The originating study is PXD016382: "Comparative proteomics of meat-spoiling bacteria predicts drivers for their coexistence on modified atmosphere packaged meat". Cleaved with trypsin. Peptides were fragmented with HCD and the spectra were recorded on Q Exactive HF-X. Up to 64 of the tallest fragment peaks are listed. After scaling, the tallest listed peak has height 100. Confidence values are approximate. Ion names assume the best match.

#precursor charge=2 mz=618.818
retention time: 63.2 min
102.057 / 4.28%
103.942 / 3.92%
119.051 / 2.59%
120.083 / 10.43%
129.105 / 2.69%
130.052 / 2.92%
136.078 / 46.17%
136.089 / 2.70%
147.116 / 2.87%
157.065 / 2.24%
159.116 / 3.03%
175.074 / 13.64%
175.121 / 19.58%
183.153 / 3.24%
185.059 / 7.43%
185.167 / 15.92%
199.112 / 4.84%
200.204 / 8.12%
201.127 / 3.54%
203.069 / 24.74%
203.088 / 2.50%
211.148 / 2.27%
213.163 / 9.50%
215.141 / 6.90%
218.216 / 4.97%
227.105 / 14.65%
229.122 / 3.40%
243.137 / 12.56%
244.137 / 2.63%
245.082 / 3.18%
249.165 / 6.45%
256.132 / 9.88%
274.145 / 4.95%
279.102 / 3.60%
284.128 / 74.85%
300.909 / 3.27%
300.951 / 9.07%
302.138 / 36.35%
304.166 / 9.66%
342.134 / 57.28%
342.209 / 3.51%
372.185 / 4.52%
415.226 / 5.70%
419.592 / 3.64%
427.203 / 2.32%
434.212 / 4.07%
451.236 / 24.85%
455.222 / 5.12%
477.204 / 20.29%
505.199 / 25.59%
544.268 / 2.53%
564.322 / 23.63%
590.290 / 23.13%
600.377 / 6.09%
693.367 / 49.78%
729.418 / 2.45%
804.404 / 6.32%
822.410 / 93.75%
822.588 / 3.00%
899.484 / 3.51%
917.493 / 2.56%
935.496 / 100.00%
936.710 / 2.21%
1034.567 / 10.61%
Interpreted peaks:
175.121 y1 +R
304.166 y2 +E
451.236 y3 +F
564.322 y4 +L
693.367 y5 +E
822.410 y6 +E
935.496 y7 +L
1034.567 y8 +V
203.069 b2 +DS
302.138 b3 +V
415.226 b4 +L
544.268 b5 +E
434.212 y3-NH3
804.404 y6-H2O
917.493 y7-H2O
185.059 b2-H2O
284.128 b3-H2O
175.074 a2
274.145 a3
185.167 VL-CO internal
213.163 VL internal
215.141 LE-CO internal
243.137 LE internal
342.209 VLE internal
102.057 imm(E)
120.083 imm(F)
Sequences that fit:
#1 DSVLEELFER (0.99)
Modified residues: none
Cleavages seen: 8 of 9
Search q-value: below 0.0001
From protein: Cobalt ABC transporter ATP-binding protein (CKN69_09160, A0A7Z8G503)
Protein positions: 384-393
Residues the ladder does not order: D1-S2